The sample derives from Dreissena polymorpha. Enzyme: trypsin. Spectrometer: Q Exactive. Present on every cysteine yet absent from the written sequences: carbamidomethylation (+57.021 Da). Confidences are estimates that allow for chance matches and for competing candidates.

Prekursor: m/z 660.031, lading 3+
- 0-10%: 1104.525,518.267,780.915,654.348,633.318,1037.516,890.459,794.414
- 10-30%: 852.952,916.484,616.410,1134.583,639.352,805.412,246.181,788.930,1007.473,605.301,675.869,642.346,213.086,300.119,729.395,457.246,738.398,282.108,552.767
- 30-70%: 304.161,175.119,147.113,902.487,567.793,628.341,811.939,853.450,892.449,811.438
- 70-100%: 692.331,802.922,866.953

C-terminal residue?
Lysine (K)

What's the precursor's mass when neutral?
1977.071 Da = 3 × (m/z − 1.00728).

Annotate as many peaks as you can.
ion	m/z
y1 +K	147.113
y2 +V	246.181
y12 2+	675.869
y14 2+ +RD	811.438
b5	628.341
b7 2+ +ER	457.246
b11 2+	639.352
b13 2+ +PT	738.398
b14 2+ +E	802.922
b15 2+ +Q	866.953
b16 2+ +V	916.484
b13-H2O 2+	729.395
b14-NH3 2+	794.414
parent-NH3 3+	654.348
y14 2+ M+1	811.939

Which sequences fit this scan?
VKERDERPPVAPTEQVK
Certainty: 0.99

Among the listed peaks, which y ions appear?
y1, y2, y12 and y14.

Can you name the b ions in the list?
b5, b7, b11, b13, b14, b15 and b16.

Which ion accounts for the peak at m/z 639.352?
m/z 639.352 is due to b11 2+, that is, the first 11 residues (VKERDERPPVA), charge 2+.

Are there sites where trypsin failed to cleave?
Cleavage did not occur after K2 and R4; the total is 2.